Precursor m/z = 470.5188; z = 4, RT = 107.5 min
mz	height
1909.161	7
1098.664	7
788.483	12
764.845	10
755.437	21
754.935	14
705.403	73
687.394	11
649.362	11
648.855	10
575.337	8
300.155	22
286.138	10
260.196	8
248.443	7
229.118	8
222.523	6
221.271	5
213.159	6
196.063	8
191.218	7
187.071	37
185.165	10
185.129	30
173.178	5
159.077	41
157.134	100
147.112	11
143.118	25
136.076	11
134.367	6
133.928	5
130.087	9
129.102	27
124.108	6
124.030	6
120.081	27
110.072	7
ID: ALDAVLEEHLKEITGLK (confidence 99%)
Modified residues: none; Calculated mass: 1878.0462 Da; Explained intensity: 75%; Backbone bonds with an ion: 8 of 16; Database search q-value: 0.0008; Species: Mus musculus; Neutral mass: 1878.046 Da
Assignments:
* 147.112 = y1 +K
* 260.196 = y2 +L
* 788.483 = y7
* 648.855 = y11(2+)
* 705.403 = y12(2+) +L
* 754.935 = y13(2+) +V
* 185.129 = b2 +AL
* 300.155 = b3 +D
* 129.102 = y1-18
* 130.087 = y1-17
* 575.337 = y10-18(2+)
* 157.134 = a2
* 159.077 = internal-TG
* 185.165 = internal-VL-28
* 187.071 = internal-DA
* 213.159 = internal-VL
* 229.118 = internal-LD
* 286.138 = internal-DAV
* 110.072 = imm H
* 649.362 = y11(2+)+i
* 755.437 = y13(2+)+i

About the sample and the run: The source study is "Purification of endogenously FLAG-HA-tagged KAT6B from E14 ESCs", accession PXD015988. The sample analysed here came from Mus musculus. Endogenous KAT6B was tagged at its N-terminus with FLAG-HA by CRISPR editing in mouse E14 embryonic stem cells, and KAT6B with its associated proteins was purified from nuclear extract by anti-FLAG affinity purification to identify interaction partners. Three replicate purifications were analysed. Sample conditions: strain: E14 embryonic stem cells; material: nuclear extract; genotype: endogenous N-terminal FLAG-HA-tagged Kat6b; treatment: FLAG affinity purification, bait KAT6B; extract: anti-FLAG pull-down eluate, in-gel trypsin digest. Peptides were produced with trypsin as the protease. MS2 spectra: HCD, acquired on Orbitrap Fusion Lumos.